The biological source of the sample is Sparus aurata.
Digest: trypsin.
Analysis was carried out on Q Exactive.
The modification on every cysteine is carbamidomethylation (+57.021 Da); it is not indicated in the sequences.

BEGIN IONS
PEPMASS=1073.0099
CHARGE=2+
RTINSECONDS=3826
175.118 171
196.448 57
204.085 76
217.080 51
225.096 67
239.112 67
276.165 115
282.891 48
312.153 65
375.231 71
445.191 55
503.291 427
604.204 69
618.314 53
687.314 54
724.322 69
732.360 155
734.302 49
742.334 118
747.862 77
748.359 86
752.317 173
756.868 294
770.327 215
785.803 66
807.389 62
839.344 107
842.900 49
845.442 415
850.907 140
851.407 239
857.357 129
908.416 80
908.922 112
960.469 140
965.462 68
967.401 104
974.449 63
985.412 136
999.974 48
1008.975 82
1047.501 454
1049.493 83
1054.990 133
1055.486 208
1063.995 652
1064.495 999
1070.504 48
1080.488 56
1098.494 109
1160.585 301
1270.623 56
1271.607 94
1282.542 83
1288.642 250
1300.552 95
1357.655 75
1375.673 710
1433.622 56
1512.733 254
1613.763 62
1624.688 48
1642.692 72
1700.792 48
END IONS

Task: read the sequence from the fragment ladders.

Precursor (2+) at m/z 1073.0099: neutral mass 2144.005 Da.

Stepping through the y ions from the C-terminus, beginning from water plus a proton (19.018):
y1 175.118: +156.100 = R
y2 276.165: +101.047 = T
y3 375.231: +99.066 = V
y4 503.291: +128.060 = Q
y5 618.314: +115.023 = D
y6 732.360: +114.046 = N
y7 845.442: +113.082 = L/I
y8 960.469: +115.027 = D
y9 1047.501: +87.032 = S
y10 1160.585: +113.084 = L/I
y11 1288.642: +128.057 = Q
y12 1375.673: +87.031 = S
y13 1512.733: +137.060 = H
y14 1613.763: +101.030 = T
y15 1700.792: +87.029 = S
Delta (MH+ - last y): 444.22 = a gap, left open

The b series is read from the N-terminus and starts from a proton (1.007):
b2 217.080: +216.073 = a gap that may be D + T, or E + S (this step gives no order)
b4 445.191: +228.111 = a gap that may be D + L/I, or E + V, or M + P (this step gives no order)
b? 770.327: +325.136 = a gap, left open
b? 857.357: +87.030 = S
b? 985.412: +128.055 = Q
b? 1098.494: +113.082 = L/I
b? 1300.552: +202.058 = a gap that may be A + M, or D + S (this step gives no order)
b? 1642.692: +342.140 = a gap, left open

From these steps alone: <216.073><228.111>STHSQLSDLNDQVTR. Mass does not tell L from I, so L stands for either.

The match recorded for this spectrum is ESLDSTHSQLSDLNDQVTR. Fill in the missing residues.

- ES: calculated 216.075, observed 216.073
- LD: calculated 228.111, observed 228.111
Peptide mass: 2143.998 Da (calculated).

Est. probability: 0.99
Interpreted peaks:
| m/z | ion |
|---|---|
| 175.118 | y1 |
| 217.080 | b2 |
| 225.096 | HS internal |
| 239.112 | TH internal |
| 276.165 | y2 |
| 312.153 | b3-H2O |
| 375.231 | y3 |
| 445.191 | b4 |
| 503.291 | y4 |
| 618.314 | y5 |
| 732.360 | y6 |
| 742.334 | a7 |
| 747.862 | y13-H2O^2 |
| 748.359 | y13-NH3^2 |
| 752.317 | b7-H2O |
| 756.868 | y13^2 |
| 770.327 | b7 |
| 807.389 | y14^2 |
| 839.344 | b8-H2O |
| 845.442 | y7 |
| 850.907 | y15^2 |
| 851.407 | y15^2+i |
| 857.357 | b8 |
| 908.416 | y16^2 |
| 908.922 | y16^2+i |
| 960.469 | y8 |
| 967.401 | b9-H2O |
| 985.412 | b9 |
| 999.974 | y18-NH3^2 |
| 1047.501 | y9 |
| 1063.995 | parent-H2O^2 |
| 1064.495 | parent-NH3^2 |
| 1070.504 | a10 |
| 1080.488 | b10-H2O |
| 1098.494 | b10 |
| 1160.585 | y10 |
| 1270.623 | y11-H2O |
| 1271.607 | y11-NH3 |
| 1282.542 | b12-H2O |
| 1288.642 | y11 |
| 1300.552 | b12 |
| 1357.655 | y12-H2O |
| 1375.673 | y12 |
| 1512.733 | y13 |
| 1613.763 | y14 |
| 1624.688 | b15-H2O |
| 1642.692 | b15 |
| 1700.792 | y15 |